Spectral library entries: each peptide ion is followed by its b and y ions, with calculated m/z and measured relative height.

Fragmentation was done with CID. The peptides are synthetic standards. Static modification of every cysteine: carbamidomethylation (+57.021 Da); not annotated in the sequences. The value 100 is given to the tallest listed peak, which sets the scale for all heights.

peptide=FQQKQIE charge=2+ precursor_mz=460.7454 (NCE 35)
148.060 ... 27.0 "y1"
259.153 ... 17.0 "y4^2"
261.145 ... 20.0 "y2"
276.134 ... 56.0 "b2"
323.182 ... 1.0 "y5^2"
330.677 ... 5.0 "b5^2"
387.211 ... 51.0 "y6^2"
389.203 ... 4.0 "y3"
404.193 ... 16.0 "b3"
517.298 ... 17.0 "y4"
532.288 ... 8.0 "b4"
645.357 ... 100.0 "y5"
660.346 ... 44.0 "b5"
773.430 ... 80.0 "b6"

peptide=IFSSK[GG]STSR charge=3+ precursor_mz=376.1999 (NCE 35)
175.119 ... 1.0 "y1"
225.619 ... 1.0 "y4^2"
261.160 ... 32.0 "b2"
262.151 ... 12.0 "y2"
339.184 ... 16.0 "b5^2"
346.688 ... 7.0 "y5^2"
348.192 ... 5.0 "b3"
363.199 ... 12.0 "y3"
390.204 ... 6.0 "y6^2"
433.224 ... 2.0 "b7^2"
433.720 ... 100.0 "y7^2"
435.224 ... 4.0 "b4"
450.231 ... 29.0 "y4"
507.254 ... 57.0 "y8^2"
677.362 ... 1.0 "b5"
692.369 ... 1.0 "y5"

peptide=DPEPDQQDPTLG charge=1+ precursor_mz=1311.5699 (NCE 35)
554.209 ... 2.0 "b5"
630.309 ... 2.0 "y6"
682.268 ... 6.0 "b6"
758.368 ... 5.0 "y7"
810.326 ... 36.0 "b7"
925.353 ... 92.0 "b8"
970.448 ... 56.0 "y9"
1099.490 ... 14.0 "y10"
1123.454 ... 9.0 "b10"
1196.543 ... 9.0 "y11"
1236.538 ... 100.0 "b11"

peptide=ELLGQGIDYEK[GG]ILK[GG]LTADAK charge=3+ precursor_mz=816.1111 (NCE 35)
243.134 ... 2.0 "b2"
333.177 ... 3.0 "y3"
356.218 ... 5.0 "b3"
404.214 ... 5.0 "y4"
413.239 ... 2.0 "b4"
430.745 ... 2.0 "y7^2"
487.287 ... 7.0 "y8^2"
505.262 ... 12.0 "y5"
541.298 ... 3.0 "b5"
543.830 ... 3.0 "y9^2"
598.320 ... 2.0 "b6"
618.346 ... 16.0 "y6"
664.898 ... 4.0 "y10^2"
680.841 ... 3.0 "b11^2"
711.404 ... 4.0 "b7"
729.420 ... 10.0 "y11^2"
737.383 ... 2.0 "b12^2"
793.925 ... 9.0 "b13^2"
826.430 ... 1.0 "b8"
860.484 ... 15.0 "y7"
868.465 ... 35.0 "y13^2"
914.994 ... 4.0 "b14^2"
925.007 ... 12.0 "y14^2"
953.518 ... 100.0 "y15^2"
971.536 ... 7.0 "b15^2"
973.568 ... 11.0 "y8"
989.494 ... 2.0 "b9"
1017.547 ... 6.0 "y16^2"
1022.060 ... 3.0 "b16^2"
1046.058 ... 33.0 "y17^2"
1057.578 ... 4.0 "b17^2"
1086.652 ... 4.0 "y9"
1102.600 ... 35.0 "y18^2"
1115.092 ... 13.0 "b18^2"
1118.536 ... 4.0 "b10"
1150.610 ... 3.0 "b19^2"
1159.142 ... 1.0 "y19^2"
1473.758 ... 1.0 "b12"
1586.842 ... 1.0 "b13"

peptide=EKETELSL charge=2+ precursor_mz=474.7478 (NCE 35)
219.134 ... 100.0 "y2"
258.145 ... 2.3 "b2"
332.218 ... 63.6 "y3"
365.685 ... 2.3 "b6^2"
387.187 ... 4.5 "b3"
409.201 ... 64.8 "b7^2"
410.227 ... 5.7 "y7^2"
461.261 ... 21.6 "y4"
488.235 ... 6.8 "b4"
562.308 ... 8.0 "y5"
617.278 ... 19.3 "b5"
691.351 ... 15.9 "y6"
730.362 ... 26.1 "b6"
817.394 ... 28.4 "b7"
819.446 ... 2.3 "y7"

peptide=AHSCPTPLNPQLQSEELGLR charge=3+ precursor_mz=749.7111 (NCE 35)
288.203 ... 2.0 "y2"
345.224 ... 8.0 "y3"
432.705 ... 1.0 "b8^2"
458.309 ... 6.0 "y4"
489.727 ... 7.0 "b9^2"
522.788 ... 4.0 "y9^2"
538.253 ... 2.0 "b10^2"
587.351 ... 7.0 "y5"
602.282 ... 12.0 "b11^2"
635.344 ... 100.0 "y11^2"
654.266 ... 11.0 "b6"
658.824 ... 36.0 "b12^2"
692.365 ... 14.0 "y12^2"
716.394 ... 8.0 "y6"
722.854 ... 18.0 "b13^2"
766.370 ... 6.0 "b14^2"
797.433 ... 15.0 "y14^2"
803.426 ... 25.0 "y7"
830.891 ... 9.0 "b15^2"
864.403 ... 9.0 "b8"
895.412 ... 9.0 "b16^2"
896.484 ... 3.0 "y16^2"
931.484 ... 27.0 "y8"
951.954 ... 24.0 "b17^2"
978.446 ... 52.0 "b9"
980.465 ... 5.0 "b18^2"
1020.015 ... 2.0 "y18^2"
1037.007 ... 15.0 "b19^2"
1044.568 ... 13.0 "y9"
1172.627 ... 2.0 "y10"
1203.557 ... 3.0 "b11"
1269.680 ... 9.0 "y11"
1316.642 ... 2.0 "b12"
1383.723 ... 2.0 "y12"

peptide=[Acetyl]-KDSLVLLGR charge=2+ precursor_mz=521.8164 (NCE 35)
171.113 ... 13.0 "b1"
175.119 ... 6.0 "y1"
232.140 ... 19.0 "y2"
286.140 ... 31.0 "b2"
345.224 ... 29.0 "y3"
373.172 ... 8.0 "b3"
434.761 ... 4.0 "b8^2"
458.309 ... 77.0 "y4"
486.256 ... 18.0 "b4"
557.377 ... 100.0 "y5"
585.324 ... 13.0 "b5"
670.461 ... 30.0 "y6"
698.408 ... 10.0 "b6"
757.493 ... 48.0 "y7"
811.492 ... 10.0 "b7"
868.514 ... 5.0 "b8"
872.520 ... 94.0 "y8"

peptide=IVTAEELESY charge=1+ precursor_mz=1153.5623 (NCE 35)
511.240 ... 1.0 "y4"
514.287 ... 4.0 "b5"
640.282 ... 4.0 "y5"
643.330 ... 25.0 "b6"
756.414 ... 44.0 "b7"
769.325 ... 5.0 "y6"
840.362 ... 11.0 "y7"
885.456 ... 100.0 "b8"
941.410 ... 10.0 "y8"
972.488 ... 83.0 "b9"

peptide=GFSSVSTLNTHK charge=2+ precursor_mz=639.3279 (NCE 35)
205.097 ... 2.6 "b2"
284.172 ... 5.2 "y2"
292.129 ... 5.2 "b3"
357.201 ... 2.6 "y6^2"
379.161 ... 5.2 "b4"
385.219 ... 5.2 "y3"
400.717 ... 2.6 "y7^2"
450.251 ... 11.7 "y8^2"
478.230 ... 9.1 "b5"
493.767 ... 16.9 "y9^2"
499.262 ... 13.0 "y4"
537.283 ... 40.3 "y10^2"
565.262 ... 6.5 "b6"
566.275 ... 36.4 "b11^2"
610.817 ... 33.8 "y11^2"
612.346 ... 15.6 "y5"
666.309 ... 2.6 "b7"
713.394 ... 29.9 "y6"
779.393 ... 3.9 "b8"
800.426 ... 100.0 "y7"
899.495 ... 33.8 "y8"
986.527 ... 11.7 "y9"
994.484 ... 1.3 "b10"
1073.559 ... 11.7 "y10"
1131.543 ... 10.4 "b11"

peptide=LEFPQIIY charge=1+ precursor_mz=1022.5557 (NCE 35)
390.202 ... 2.0 "b3"
615.314 ... 7.0 "b5"
633.361 ... 34.0 "y5"
728.398 ... 55.0 "b6"
780.429 ... 24.0 "y6"
841.482 ... 100.0 "b7"

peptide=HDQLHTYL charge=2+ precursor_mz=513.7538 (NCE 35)
247.622 ... 2.4 "b4^2"
253.093 ... 11.9 "b2"
295.165 ... 28.6 "y2"
316.151 ... 13.1 "b5^2"
366.675 ... 71.4 "b6^2"
381.152 ... 6.0 "b3"
396.213 ... 10.7 "y3"
448.206 ... 100.0 "b7^2"
494.236 ... 15.5 "b4"
533.272 ... 9.5 "y4"
631.295 ... 39.3 "b5"
646.356 ... 2.4 "y5"
732.342 ... 29.8 "b6"
774.414 ... 8.3 "y6"
889.441 ... 13.1 "y7"
895.406 ... 2.4 "b7"

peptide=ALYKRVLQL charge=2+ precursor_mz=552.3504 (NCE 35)
185.128 ... 12.0 "b2"
260.160 ... 8.0 "y2"
348.192 ... 3.0 "b3"
373.245 ... 14.0 "y3"
378.758 ... 5.0 "y6^2"
422.774 ... 9.0 "b7^2"
460.290 ... 100.0 "y7^2"
472.313 ... 58.0 "y4"
476.287 ... 6.0 "b4"
486.803 ... 90.0 "b8^2"
516.832 ... 23.0 "y8^2"
628.414 ... 29.0 "y5"
632.388 ... 10.0 "b5"
731.456 ... 11.0 "b6"
756.509 ... 28.0 "y6"
844.540 ... 54.0 "b7"
919.572 ... 35.0 "y7"
972.599 ... 5.0 "b8"